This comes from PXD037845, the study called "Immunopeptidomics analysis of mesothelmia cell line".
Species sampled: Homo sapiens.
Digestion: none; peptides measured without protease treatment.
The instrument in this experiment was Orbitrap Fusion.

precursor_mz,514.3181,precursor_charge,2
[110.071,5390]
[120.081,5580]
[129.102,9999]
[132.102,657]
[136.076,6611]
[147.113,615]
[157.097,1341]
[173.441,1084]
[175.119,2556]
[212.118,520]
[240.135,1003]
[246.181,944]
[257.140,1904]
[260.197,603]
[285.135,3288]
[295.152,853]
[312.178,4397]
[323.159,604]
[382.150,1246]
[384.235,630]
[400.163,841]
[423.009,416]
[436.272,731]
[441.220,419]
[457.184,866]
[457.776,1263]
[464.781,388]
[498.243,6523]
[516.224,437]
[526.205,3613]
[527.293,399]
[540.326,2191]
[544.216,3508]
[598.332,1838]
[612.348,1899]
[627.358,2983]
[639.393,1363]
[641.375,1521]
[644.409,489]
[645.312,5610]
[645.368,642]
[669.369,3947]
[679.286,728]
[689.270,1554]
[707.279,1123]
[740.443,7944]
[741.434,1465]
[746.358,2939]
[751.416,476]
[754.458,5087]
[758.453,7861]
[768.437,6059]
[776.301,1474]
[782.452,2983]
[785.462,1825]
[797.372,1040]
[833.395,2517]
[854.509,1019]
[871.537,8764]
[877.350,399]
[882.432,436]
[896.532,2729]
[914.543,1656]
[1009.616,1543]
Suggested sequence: GVINRVEKI
Conf.: confident
Mods: none
Precursor error: +3.0 ppm
Share of listed intensity explained: 35%
Cleavages seen: 7 of 8
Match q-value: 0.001
Residues the ladder does not order: G1-V2
Assignments:
[110.071,5390] = unknown
[120.081,5580] = unknown
[129.102,9999] = a2
[132.102,657] = y1
[136.076,6611] = unknown
[147.113,615] = unknown
[157.097,1341] = b2
[173.441,1084] = unknown
[175.119,2556] = unknown
[212.118,520] = unknown
[240.135,1003] = unknown
[246.181,944] = unknown
[257.140,1904] = unknown
[260.197,603] = y2
[285.135,3288] = unknown
[295.152,853] = unknown
[312.178,4397] = unknown
[323.159,604] = unknown
[382.150,1246] = unknown
[384.235,630] = INR internal
[400.163,841] = unknown
[423.009,416] = unknown
[436.272,731] = y7++
[441.220,419] = unknown
[457.184,866] = unknown
[457.776,1263] = unknown
[464.781,388] = unknown
[498.243,6523] = unknown
[516.224,437] = unknown
[526.205,3613] = unknown
[527.293,399] = unknown
[540.326,2191] = b5
[544.216,3508] = unknown
[598.332,1838] = unknown
[612.348,1899] = unknown
[627.358,2983] = unknown
[639.393,1363] = b6
[641.375,1521] = unknown
[644.409,489] = y5
[645.312,5610] = unknown
[645.368,642] = unknown
[669.369,3947] = unknown
[679.286,728] = unknown
[689.270,1554] = unknown
[707.279,1123] = unknown
[740.443,7944] = y6-H2O
[741.434,1465] = y6-NH3
[746.358,2939] = unknown
[751.416,476] = b7-NH3
[754.458,5087] = unknown
[758.453,7861] = y6
[768.437,6059] = b7
[776.301,1474] = unknown
[782.452,2983] = unknown
[785.462,1825] = unknown
[797.372,1040] = unknown
[833.395,2517] = unknown
[854.509,1019] = y7-NH3
[871.537,8764] = y7
[877.350,399] = unknown
[882.432,436] = unknown
[896.532,2729] = b8
[914.543,1656] = unknown
[1009.616,1543] = unknown